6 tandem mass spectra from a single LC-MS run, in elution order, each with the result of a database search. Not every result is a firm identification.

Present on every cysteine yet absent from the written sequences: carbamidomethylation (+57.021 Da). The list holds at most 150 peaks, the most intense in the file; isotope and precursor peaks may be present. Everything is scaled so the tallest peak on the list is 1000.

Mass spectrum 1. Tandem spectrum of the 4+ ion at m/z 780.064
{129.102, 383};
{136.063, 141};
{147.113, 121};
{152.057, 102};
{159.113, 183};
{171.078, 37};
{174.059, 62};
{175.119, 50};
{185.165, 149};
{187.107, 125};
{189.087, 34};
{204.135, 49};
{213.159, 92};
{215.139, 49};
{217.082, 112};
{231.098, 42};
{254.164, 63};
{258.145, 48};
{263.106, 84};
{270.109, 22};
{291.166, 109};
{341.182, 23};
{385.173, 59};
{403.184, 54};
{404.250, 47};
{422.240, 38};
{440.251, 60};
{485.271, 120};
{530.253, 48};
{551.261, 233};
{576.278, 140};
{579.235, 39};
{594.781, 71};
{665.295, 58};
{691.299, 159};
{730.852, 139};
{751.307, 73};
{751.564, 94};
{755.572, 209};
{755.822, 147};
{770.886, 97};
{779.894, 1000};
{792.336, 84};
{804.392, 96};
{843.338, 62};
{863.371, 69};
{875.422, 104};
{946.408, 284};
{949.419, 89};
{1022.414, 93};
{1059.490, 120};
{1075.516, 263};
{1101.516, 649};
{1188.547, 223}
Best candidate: (+42.01)-MNNKFDALKDDDS(+79.97)GDHDQNEENSTQK, probability 90%
Fragment annotation: y1-H2O (129.102) | y1 (147.113) | b1 (174.059) | y2-NH3 (258.145) | y11++ (665.295) | y13++ (751.307) | prec-H3PO4++++ (755.572) | prec-H3PO4++++ isotope (755.822) | b6 (792.336) | y15-H3PO4++ (843.338) | b7 (863.371) | y8 (949.419) | y18-H3PO4++ (1022.414)

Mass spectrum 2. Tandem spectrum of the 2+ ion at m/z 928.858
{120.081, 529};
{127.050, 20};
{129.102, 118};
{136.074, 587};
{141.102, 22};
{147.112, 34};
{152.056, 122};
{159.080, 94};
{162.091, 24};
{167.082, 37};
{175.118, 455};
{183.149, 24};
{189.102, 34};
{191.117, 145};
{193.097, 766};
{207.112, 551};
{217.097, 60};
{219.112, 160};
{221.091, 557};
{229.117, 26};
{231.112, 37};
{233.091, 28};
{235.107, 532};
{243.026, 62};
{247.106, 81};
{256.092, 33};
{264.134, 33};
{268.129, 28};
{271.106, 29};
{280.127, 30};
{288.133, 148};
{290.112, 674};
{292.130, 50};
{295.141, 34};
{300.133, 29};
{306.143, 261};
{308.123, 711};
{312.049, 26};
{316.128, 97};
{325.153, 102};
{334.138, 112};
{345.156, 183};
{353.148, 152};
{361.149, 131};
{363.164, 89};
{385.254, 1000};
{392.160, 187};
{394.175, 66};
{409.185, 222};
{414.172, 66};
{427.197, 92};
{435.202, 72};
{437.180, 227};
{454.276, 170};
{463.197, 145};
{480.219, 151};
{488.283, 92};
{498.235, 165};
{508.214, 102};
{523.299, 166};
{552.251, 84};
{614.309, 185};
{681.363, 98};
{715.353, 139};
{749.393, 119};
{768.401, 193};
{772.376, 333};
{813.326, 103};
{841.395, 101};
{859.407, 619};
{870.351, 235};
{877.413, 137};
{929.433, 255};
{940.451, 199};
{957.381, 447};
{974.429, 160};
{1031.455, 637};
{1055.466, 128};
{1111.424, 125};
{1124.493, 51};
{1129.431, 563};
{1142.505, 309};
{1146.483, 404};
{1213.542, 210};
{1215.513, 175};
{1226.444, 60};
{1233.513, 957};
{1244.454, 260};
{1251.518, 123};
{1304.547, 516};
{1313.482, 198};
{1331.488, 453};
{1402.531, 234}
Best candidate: unassigned

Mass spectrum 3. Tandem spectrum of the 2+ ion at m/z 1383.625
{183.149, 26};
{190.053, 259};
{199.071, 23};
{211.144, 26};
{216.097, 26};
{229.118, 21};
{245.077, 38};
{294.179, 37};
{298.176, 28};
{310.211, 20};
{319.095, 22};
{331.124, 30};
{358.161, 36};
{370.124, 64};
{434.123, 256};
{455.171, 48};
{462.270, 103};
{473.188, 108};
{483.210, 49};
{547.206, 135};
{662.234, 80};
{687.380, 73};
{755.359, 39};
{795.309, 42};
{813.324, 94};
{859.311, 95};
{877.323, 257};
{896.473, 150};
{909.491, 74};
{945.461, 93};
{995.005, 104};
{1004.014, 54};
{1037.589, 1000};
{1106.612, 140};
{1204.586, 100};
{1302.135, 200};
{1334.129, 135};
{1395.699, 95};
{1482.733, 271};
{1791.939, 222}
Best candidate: (+42.01)-M(+15.99)EDLDQSPLVSSSDS(+79.97)PPRPQPAFK, probability 99%
Fragment annotation: int PL-CO (183.149) | b1 (190.053) | int PL (211.144) | int QS (216.097) | int DL (229.118) | int ED (245.077) | y2 (294.179) | int SPL (298.176) | int PLV (310.211) | b2 (319.095) | int DQS (331.124) | int EDL (358.161) | b3-CH4SO (370.124) | b3 (434.123) | y4 (462.270) | int EDLD (473.188) | b4-CH4SO (483.210) | b4 (547.206) | b5 (662.234) | y6 (687.380) | b7-CH4SO (813.324) | b7-H2O (859.311) | b7 (877.323) | y17-H3PO4++ (896.473) | y17++ (945.461) | y19-H3PO4++ (1004.014) | y9 (1037.589) | y10-H3PO4 (1106.612) | y10 (1204.586) | y13-H3PO4 (1395.699) | y14-H3PO4 (1482.733) | y17-H3PO4 (1791.939)

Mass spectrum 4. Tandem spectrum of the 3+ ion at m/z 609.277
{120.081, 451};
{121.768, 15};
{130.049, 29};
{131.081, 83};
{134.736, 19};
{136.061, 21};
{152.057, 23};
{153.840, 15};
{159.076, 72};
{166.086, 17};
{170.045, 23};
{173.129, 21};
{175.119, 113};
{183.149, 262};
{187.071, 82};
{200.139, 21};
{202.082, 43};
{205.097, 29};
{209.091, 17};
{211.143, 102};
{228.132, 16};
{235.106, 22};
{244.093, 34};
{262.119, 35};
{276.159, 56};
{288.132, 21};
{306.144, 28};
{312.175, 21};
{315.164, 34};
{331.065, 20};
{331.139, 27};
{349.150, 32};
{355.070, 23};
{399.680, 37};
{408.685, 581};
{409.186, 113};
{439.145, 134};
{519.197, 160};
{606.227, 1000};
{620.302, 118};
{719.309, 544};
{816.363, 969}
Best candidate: SAFSNLFGGEPLSY(+79.97)TR, probability 99%
Fragment annotation: imm F (120.081) | a2 (131.081) | b2 (159.076) | y1 (175.119) | int PL-CO (183.149) | int GE (187.071) | int NL-CO (200.139) | int SN (202.082) | int FG (205.097) | int PL (211.143) | int NL (228.132) | int FS (235.106) | int GGE (244.093) | int FGG (262.119) | b3-H2O (288.132) | b3 (306.144) | int SNL (315.164) | int FSN-H2O (331.139) | int FSN (349.150) | y6-H2O++ (399.680) | y6++ (408.685) | y6++ isotope (409.186) | y3 (519.197) | y4 (606.227) | b6 (620.302) | y5 (719.309) | y6 (816.363)

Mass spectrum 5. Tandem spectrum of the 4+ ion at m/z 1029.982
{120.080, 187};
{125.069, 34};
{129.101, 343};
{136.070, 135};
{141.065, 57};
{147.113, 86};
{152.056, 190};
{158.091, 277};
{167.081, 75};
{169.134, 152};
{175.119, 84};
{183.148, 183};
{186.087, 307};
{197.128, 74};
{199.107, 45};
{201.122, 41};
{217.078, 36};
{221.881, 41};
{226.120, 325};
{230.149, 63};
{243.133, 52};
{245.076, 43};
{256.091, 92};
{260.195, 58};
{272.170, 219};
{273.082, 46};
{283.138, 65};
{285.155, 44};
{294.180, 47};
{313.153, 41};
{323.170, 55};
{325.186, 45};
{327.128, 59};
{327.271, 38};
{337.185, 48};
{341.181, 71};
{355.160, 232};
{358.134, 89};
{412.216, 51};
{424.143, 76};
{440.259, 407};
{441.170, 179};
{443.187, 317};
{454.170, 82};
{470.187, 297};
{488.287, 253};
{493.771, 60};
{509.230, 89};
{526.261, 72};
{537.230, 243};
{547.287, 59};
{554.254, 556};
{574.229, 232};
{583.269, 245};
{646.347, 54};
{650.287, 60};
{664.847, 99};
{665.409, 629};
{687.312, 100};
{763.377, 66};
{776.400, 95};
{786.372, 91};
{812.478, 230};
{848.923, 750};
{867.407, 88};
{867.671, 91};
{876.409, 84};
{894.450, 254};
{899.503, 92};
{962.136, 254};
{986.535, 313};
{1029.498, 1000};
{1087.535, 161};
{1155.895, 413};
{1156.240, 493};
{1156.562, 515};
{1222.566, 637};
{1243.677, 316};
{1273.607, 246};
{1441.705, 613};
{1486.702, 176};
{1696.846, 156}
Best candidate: NAGDT(+79.97)LPQEDLPLTKPEMFENPLY(+79.97)GSLSSFPKPAPR, probability 85%; alternatively NAGDTLPQEDLPLT(+79.97)KPEMFENPLY(+79.97)GSLSSFPKPAPR, probability 5%
Fragment annotation (first sequence): imm F (120.080) | a2 (158.091) | y1 (175.119) | b2 (186.087) | int SL (201.122) | int TK (230.149) | int ED (245.076) | y2 (272.170) | int NPL (325.186) | int PQE (355.160) | b4 (358.134) | y4 (440.259) | b5-H3PO4 (441.170) | int PLY(+79.97) (454.170) | int PQED (470.187) | y9++ (493.771) | b6-H3PO4 (554.254) | int PQEDL (583.269) | y6 (665.409) | y7 (812.478) | y15++ (848.923) | y8 (899.503) | y9 (986.535) | y30+++ (1155.895) | y21++ (1222.566) | y12 (1243.677) | y13 (1486.702) | y15 (1696.846)

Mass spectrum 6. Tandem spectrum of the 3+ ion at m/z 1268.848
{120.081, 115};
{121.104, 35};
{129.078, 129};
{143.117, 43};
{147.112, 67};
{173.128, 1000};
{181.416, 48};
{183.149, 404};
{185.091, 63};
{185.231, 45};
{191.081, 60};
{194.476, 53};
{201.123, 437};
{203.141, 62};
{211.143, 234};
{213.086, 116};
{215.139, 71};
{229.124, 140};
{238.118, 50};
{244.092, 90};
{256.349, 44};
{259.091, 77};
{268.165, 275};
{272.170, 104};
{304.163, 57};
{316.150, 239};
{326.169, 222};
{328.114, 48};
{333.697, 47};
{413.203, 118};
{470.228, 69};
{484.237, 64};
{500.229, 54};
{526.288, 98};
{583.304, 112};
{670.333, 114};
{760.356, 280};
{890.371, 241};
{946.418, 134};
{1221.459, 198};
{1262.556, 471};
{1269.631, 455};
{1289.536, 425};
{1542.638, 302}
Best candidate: SLDPLGSEEEAEAS(+79.97)EDDSLHLLGGGGRDS(+79.97)EEEMLA, probability 35%; alternatively SLDPLGSEEEAEASEDDS(+79.97)LHLLGGGGRDS(+79.97)EEEMLA, probability 35%; alternatively SLDPLGS(+79.97)EEEAEASEDDSLHLLGGGGRDS(+79.97)EEEMLA, probability 20%
Fragment annotation (first sequence): a2 (173.128) | int PL-CO (183.149) | int DP-CO (185.091) | b2 (201.123) | y2 (203.141) | int PL (211.143) | int DP (213.086) | int EE (259.091) | int PLG (268.165) | b3 (316.150) | int LDP (326.169) | b4 (413.203) | int PLGSE (484.237) | b5 (526.288) | b6 (583.304) | b7 (670.333) | y13-H3PO4 (1289.536) | b29++ (1542.638)

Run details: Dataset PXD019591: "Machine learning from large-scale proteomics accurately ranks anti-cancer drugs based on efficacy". This sample is of Homo sapiens origin. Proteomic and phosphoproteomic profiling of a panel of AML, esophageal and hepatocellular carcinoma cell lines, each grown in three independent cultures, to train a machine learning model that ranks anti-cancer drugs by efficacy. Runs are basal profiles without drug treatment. Enzyme used for proteolysis: trypsin. Acquired on Q Exactive Plus.